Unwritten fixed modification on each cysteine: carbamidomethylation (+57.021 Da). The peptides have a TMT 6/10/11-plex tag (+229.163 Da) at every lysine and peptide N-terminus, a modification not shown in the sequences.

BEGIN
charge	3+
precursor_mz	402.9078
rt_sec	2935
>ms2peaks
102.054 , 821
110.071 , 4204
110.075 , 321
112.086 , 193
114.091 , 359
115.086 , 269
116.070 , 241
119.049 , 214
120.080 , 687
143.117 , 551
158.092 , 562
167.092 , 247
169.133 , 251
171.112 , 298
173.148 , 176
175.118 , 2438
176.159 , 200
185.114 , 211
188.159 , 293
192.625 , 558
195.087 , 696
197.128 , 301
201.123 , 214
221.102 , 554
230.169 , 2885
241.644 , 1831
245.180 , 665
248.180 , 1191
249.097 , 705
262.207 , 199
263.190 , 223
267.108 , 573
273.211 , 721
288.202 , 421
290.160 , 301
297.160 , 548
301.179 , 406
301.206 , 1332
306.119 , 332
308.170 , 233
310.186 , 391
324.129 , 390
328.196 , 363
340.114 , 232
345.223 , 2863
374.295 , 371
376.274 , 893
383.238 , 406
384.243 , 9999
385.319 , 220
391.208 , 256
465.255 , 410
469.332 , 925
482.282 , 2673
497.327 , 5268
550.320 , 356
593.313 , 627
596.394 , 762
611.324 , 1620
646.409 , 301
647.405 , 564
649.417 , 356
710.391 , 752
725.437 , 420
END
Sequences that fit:
  AT(-18.01)LVEHGIR (90%)
Precursor error: -5.6 ppm
Matched intensity: 80%
Bond coverage: 8 of 8
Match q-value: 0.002
Species: Mus musculus
Precursor neutral mass: 1205.702 Da
Ions assigned:
* 102.054 = imm E
* 110.071 = imm H
* 112.086 = imm R-17
* 143.117 = int GI-28
* 158.092 = y1-17
* 167.092 = int HG-28
* 169.133 = int T(-18.01)L-28
* 171.112 = int GI
* 175.118 = y1
* 195.087 = int HG
* 197.128 = int T(-18.01)L
* 230.169 = tag ion
* 241.644 = y4^2
* 249.097 = int EH-18
* 267.108 = int EH
* 273.211 = a1
* 288.202 = y2
* 297.160 = y5-18^2
* 301.206 = b1
* 306.119 = int EHG-18
* 308.170 = int HGI
* 324.129 = int EHG
* 328.196 = y3-17
* 345.223 = y3
* 384.243 = b2
* 465.255 = y4-17
* 469.332 = a3
* 482.282 = y4
* 497.327 = b3
* 593.313 = y5-18
* 596.394 = b4
* 611.324 = y5
* 710.391 = y6
* 725.437 = b5

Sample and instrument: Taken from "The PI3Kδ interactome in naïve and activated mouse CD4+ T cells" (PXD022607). Sample source (organism): Mus musculus. Experimental condition: material: CD4+ T cell blasts; extract: streptavidin affinity purification; mixed: p110δ-AviTag vs control pull-down, unstimulated vs TCR-stimulated. Enzyme: trypsin. Acquisition details: instrument Q Exactive Plus, fragmentation HCD.